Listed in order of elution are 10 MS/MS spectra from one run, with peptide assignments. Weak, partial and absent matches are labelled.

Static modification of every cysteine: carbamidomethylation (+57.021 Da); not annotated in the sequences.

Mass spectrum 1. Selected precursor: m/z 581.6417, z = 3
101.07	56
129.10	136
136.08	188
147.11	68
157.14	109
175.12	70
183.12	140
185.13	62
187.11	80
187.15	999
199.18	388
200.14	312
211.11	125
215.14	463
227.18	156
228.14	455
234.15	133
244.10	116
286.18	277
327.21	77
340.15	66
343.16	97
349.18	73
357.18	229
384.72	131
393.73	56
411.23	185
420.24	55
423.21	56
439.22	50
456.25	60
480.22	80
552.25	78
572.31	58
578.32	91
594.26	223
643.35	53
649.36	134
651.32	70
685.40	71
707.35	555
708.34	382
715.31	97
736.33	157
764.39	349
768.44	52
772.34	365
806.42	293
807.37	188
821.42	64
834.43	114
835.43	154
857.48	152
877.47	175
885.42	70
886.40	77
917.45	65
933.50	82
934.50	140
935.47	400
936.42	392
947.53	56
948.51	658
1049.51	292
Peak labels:
imm. Y: 136.08
y1: 175.12
a2: 187.15
b2: 215.14
AGV internal: 228.14
DAG internal: 244.10
TAI internal: 286.18
DAGV internal: 343.16
b8-H2O²⁺: 384.72
b8²⁺: 393.73
b9-H2O²⁺: 420.24
y3: 423.21
y4: 552.25
y5-CH4SO: 651.32
b7: 685.40
y6-CH4SO: 708.34
y5: 715.31
y14²⁺: 764.39
b8-H2O: 768.44
y6: 772.34
y7-CH4SO: 821.42
b9: 857.48
y7: 885.42
Interpretation: TLKDAGVTAIGYETM[Oxidation]R selected as M+1, secure, 99%
Mods: oxidation on M15 | Bond coverage: 9 of 15 | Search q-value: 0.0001

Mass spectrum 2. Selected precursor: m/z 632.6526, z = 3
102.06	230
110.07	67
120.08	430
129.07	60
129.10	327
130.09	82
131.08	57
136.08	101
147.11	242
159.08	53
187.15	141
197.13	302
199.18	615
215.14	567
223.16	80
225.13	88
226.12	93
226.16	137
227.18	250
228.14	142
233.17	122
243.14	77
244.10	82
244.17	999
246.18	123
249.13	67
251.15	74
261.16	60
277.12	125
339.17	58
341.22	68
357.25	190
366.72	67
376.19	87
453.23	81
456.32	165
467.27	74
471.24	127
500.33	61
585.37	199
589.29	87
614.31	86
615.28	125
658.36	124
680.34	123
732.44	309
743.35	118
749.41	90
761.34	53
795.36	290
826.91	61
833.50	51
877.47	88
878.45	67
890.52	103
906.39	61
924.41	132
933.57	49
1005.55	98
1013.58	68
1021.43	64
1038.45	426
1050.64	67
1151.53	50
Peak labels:
a1: 102.06
imm. F: 120.08
y1-H2O: 129.10
y1-NH3: 130.09
GT-CO internal: 131.08
y1: 147.11
GT internal: 159.08
a2: 215.14
b2-H2O: 225.13
y2-H2O: 226.16
IN internal: 228.14
b4²⁺: 243.14
y2: 244.17
TF internal: 249.13
FE internal: 277.12
b3-H2O: 339.17
y3: 357.25
y6²⁺: 366.72
FEV internal: 376.19
y4: 456.32
b4-H2O: 467.27
y5: 585.37
b5-H2O: 614.31
b5-NH3: 615.28
y6: 732.44
b6-H2O: 743.35
b13-NH3²⁺: 761.34
y14²⁺: 826.91
y9: 1005.55
Interpretation: EINKM[Oxidation]EEDGTFEVLPK selected as M+1, secure, 99%
Mods: oxidation on M5 | Bond coverage: 9 of 15 | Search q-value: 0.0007

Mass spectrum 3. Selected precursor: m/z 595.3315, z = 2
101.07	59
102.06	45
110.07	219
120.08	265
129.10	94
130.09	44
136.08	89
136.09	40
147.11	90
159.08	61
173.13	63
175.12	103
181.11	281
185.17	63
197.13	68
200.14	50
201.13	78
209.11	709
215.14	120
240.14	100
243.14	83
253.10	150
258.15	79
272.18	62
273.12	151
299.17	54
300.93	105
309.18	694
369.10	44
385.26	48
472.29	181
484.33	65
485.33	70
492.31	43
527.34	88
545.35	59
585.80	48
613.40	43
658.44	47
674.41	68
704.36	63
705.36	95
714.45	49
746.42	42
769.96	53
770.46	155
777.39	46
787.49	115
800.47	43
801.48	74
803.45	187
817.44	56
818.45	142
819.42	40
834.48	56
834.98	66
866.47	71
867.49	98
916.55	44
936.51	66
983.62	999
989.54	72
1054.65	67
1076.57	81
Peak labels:
y1-H2O: 129.10
y1-NH3: 130.09
y1: 147.11
b2: 159.08
b3: 273.12
y6: 746.42
y7: 803.45
y8: 916.55
Interpretation: TGNLGWNLSVK selected as M+1, probable, 85%
Mods: none | Bond coverage: 5 of 10 | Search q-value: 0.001

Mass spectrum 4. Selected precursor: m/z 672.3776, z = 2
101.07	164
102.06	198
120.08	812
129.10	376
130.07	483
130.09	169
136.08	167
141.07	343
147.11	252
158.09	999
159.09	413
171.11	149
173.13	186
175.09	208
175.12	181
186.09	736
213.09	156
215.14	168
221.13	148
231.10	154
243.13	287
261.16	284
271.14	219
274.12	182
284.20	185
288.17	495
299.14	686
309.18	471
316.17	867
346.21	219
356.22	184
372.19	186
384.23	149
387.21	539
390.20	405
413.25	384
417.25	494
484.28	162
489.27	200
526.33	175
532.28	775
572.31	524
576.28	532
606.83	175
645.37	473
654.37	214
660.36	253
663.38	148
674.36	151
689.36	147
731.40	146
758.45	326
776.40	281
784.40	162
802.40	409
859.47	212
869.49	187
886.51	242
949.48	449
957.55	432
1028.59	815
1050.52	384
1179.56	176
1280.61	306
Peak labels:
imm. Q: 101.07
imm. E: 102.06
y1-H2O: 129.10
y1-NH3: 130.09
y1: 147.11
imm. W: 159.09
AAQ internal: 271.14
a2: 288.17
b2: 316.17
AAQL internal: 384.23
b3: 387.21
y5: 532.28
y11-H2O²⁺: 606.83
y6: 645.37
y7: 758.45
y8-NH3: 869.49
y8: 886.51
y9: 957.55
y10: 1028.59
Interpretation: LW[Oxidation]AAQLINAAEK, favoured, 75%

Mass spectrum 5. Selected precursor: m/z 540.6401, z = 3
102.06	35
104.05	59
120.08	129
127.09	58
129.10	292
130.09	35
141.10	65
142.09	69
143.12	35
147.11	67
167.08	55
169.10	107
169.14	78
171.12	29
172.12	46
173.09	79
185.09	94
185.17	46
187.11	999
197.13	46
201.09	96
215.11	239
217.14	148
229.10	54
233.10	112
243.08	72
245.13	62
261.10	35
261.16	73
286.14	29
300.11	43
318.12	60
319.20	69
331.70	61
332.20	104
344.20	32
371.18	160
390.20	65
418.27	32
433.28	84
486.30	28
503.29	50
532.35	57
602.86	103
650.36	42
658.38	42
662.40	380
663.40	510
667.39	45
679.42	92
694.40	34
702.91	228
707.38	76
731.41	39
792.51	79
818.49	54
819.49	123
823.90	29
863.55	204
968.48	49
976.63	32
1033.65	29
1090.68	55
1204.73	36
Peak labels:
imm. E: 102.06
imm. F: 120.08
y1-H2O: 129.10
y1-NH3: 130.09
VA-CO internal: 143.12
y1: 147.11
VA internal: 171.12
AE-CO internal: 173.09
a2: 187.11
AE internal: 201.09
b2: 215.11
NGG internal: 229.10
b3: 286.14
y6-NH3²⁺: 331.70
ALF internal: 332.20
y4: 433.28
y5: 532.35
y12²⁺: 602.86
y13-H2O²⁺: 658.38
y6-NH3: 662.40
y6-NH3 M+1: 663.40
y13²⁺: 667.39
y6: 679.42
y14-NH3²⁺: 694.40
y14²⁺: 702.91
y7: 792.51
y8: 863.55
y9: 976.63
y10: 1033.65
y11: 1090.68
y12: 1204.73
Interpretation: DVAENGGIALFVGTKK selected as M+1, secure, 99%
Mods: none | Bond coverage: 12 of 15 | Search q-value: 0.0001

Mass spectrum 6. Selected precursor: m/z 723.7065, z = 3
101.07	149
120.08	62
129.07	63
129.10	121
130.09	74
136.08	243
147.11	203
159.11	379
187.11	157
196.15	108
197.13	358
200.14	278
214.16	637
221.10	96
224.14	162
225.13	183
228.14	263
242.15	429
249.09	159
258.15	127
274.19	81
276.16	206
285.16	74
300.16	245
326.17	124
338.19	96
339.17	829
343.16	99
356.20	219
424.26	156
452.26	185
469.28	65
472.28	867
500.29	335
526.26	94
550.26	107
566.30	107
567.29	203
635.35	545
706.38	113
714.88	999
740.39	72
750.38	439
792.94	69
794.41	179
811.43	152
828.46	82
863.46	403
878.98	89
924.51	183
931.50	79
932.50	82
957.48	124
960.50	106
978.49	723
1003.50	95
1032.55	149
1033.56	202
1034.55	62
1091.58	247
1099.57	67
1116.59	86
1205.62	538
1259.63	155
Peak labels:
imm. Q: 101.07
imm. Y: 136.08
a2: 221.10
b2: 249.09
y2: 274.19
y4: 500.29
y13²⁺: 792.94
y14²⁺: 828.46
y15²⁺: 878.98
y16²⁺: 960.50
y8: 1003.50
y9-NH3: 1099.57
y9: 1116.59
Interpretation: M[Oxidation]TYTAINQILMEKDPEVR selected as M+1, probable, 85%
Mods: oxidation on M1 | Bond coverage: 8 of 17 | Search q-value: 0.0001

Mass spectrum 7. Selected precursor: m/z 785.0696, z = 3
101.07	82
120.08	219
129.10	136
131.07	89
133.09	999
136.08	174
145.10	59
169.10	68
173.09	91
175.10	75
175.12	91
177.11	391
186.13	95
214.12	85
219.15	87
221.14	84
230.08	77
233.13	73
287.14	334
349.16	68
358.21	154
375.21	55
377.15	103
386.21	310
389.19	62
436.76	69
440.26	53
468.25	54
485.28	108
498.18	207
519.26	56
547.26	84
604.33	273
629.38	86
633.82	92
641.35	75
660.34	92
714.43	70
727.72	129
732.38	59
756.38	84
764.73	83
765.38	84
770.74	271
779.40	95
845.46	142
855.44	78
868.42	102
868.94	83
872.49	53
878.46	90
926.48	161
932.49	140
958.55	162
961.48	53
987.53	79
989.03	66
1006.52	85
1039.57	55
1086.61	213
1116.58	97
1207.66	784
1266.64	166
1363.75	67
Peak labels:
imm. Q: 101.07
imm. F: 120.08
imm. Y: 136.08
y1: 175.12
b2: 230.08
a3: 349.16
b3: 377.15
y7²⁺: 436.76
y5: 629.38
y18³⁺: 727.72
prec-NH3³⁺: 779.40
y7: 872.49
y15²⁺: 932.49
b8: 961.48
y8: 987.53
y16²⁺: 989.03
y9: 1116.58
Interpretation: [Carbamyl]-EGFIKDVEYIEDDKQNVIR, favoured, 70%

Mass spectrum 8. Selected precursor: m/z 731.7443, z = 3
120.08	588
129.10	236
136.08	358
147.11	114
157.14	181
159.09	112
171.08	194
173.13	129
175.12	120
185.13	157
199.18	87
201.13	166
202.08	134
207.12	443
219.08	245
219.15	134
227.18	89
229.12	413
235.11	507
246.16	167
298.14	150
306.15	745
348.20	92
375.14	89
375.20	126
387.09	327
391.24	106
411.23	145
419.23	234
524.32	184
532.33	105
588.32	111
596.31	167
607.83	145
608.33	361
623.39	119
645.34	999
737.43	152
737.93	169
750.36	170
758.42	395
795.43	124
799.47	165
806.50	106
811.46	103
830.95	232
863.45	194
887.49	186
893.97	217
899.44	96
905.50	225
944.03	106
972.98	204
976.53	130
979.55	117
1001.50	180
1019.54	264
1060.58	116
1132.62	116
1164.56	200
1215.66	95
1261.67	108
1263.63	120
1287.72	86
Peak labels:
imm. F: 120.08
imm. Y: 136.08
AL-CO internal: 157.14
y1: 175.12
AL internal: 185.13
LL-CO internal: 199.18
VE-CO internal: 201.13
a2: 207.12
LL internal: 227.18
VE internal: 229.12
b2: 235.11
y2: 246.16
b3: 306.15
YAL internal: 348.20
y3: 375.20
a4: 391.24
b4: 419.23
y5: 588.32
y6: 645.34
y7: 758.42
y14²⁺: 795.43
y15²⁺: 830.95
y16²⁺: 887.49
y8: 905.50
y17²⁺: 944.03
y18²⁺: 979.55
y9: 1019.54
b10: 1060.58
y10: 1132.62
y11: 1261.67
b12: 1287.72
Interpretation: AYALLAAEKEINFIGNVEAR selected as M+1, secure, 99%
Mods: none | Bond coverage: 15 of 19 | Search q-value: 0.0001

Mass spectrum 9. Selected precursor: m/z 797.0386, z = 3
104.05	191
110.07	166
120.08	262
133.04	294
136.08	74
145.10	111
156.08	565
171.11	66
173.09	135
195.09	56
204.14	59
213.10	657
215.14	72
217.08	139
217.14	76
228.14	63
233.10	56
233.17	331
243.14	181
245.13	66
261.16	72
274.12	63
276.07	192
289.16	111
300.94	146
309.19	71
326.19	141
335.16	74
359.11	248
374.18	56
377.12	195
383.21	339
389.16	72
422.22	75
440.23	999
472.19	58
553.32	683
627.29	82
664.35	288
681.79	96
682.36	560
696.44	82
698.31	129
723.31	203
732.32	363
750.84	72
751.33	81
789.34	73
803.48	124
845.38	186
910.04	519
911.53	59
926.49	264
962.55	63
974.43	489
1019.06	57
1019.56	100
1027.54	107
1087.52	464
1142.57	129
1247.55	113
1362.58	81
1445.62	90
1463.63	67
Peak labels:
imm. M: 104.05
imm. H: 110.07
imm. F: 120.08
imm. C(cam): 133.04
a2: 145.10
y1: 156.08
LG internal: 171.11
b2: 173.09
y2-H2O: 195.09
y2: 213.10
EL-CO internal: 215.14
DT internal: 217.08
ML-CO internal: 217.14
LGG internal: 228.14
TM internal: 233.10
EL internal: 243.14
ML internal: 245.13
LC internal: 274.12
CD internal: 276.07
y3: 326.19
CDT-H2O internal: 359.11
MLE internal: 374.18
CDT internal: 377.12
y4: 383.21
LCD internal: 389.16
y5: 440.23
y6: 553.32
b6: 627.29
y7-H2O: 664.35
b12²⁺: 681.79
y7: 682.36
b7: 698.31
b13-H2O²⁺: 723.31
b13²⁺: 732.32
b8: 845.38
y9: 926.49
b9: 974.43
y10: 1027.54
b10: 1087.52
y11: 1142.57
b11: 1247.55
b12: 1362.58
b13-H2O: 1445.62
b13: 1463.63
Interpretation: ATSTEHAFELCDTMLELGGLGH, secure, 99%
Mods: only the fixed ones | Mass error: +8.9 ppm | Bond coverage: 16 of 21 | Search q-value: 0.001

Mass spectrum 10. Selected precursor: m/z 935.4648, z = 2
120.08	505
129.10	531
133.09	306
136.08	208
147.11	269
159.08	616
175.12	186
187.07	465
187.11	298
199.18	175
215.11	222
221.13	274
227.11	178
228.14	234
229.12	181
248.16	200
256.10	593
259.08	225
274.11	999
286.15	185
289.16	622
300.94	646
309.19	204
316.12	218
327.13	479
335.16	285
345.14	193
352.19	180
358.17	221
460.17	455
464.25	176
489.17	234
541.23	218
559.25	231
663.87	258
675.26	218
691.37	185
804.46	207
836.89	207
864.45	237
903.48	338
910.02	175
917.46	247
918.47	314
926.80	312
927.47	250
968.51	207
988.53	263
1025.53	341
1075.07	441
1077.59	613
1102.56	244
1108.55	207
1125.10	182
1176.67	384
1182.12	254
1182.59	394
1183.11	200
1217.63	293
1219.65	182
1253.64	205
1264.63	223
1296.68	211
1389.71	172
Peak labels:
y1-H2O: 129.10
y1: 147.11
y2: 248.16
b2-H2O: 259.08
b4-H2O: 489.17
b5-H2O: 675.26
y6: 691.37
y7: 804.46
y10: 1077.59
y11: 1176.67
Interpretation: EM[Oxidation]ETWVSSVLTNIDTK selected as M+1, probable, 90%
Mods: oxidation on M2 | Bond coverage: 6 of 15 | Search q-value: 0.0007

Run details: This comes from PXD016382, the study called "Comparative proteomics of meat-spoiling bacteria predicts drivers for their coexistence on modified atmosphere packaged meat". Conditions of this sample: material: bacterial cells; medium: meat simulation medium; time: exponential growth phase. For digestion, trypsin was used. The fragmentation method was HCD, and the measurements were made on Q Exactive HF-X.